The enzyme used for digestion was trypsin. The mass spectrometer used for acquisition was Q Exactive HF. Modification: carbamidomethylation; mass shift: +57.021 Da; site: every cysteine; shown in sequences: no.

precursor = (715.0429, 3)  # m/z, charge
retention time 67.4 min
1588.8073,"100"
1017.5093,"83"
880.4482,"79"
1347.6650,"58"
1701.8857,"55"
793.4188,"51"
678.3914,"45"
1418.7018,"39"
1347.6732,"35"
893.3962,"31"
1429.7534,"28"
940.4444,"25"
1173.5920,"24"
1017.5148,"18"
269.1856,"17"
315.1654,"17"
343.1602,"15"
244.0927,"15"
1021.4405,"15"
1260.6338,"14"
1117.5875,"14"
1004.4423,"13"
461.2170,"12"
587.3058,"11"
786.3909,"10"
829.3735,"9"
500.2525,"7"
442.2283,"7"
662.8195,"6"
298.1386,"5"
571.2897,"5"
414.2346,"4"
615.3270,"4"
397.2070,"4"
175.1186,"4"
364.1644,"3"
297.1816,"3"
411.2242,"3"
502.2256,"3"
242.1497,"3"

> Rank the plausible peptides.
AGDVVLGLASSGVHSN[Deamidated]GFSLVR [0.99]

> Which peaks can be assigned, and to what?
175.1186 = y1, 678.3914 = y6, 793.4188 = y7, 880.4482 = y8, 1017.5093 = y9, 1173.5920 = y11, 587.3058 = y11++, 1260.6338 = y12, 1347.6650 = y13, 1418.7018 = y14, 1588.8073 = y16, 1701.8857 = y17, 244.0927 = b3, 343.1602 = b4, 442.2283 = b5, 500.2525 = y9-H2O++, 786.3909 = y16-NH3++, 315.1654 = a4, 414.2346 = a5, 242.1497 = int GLA

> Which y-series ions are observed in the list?
y1, y6, y7, y8, y9, y11, y12, y13, y14, y16 and y17.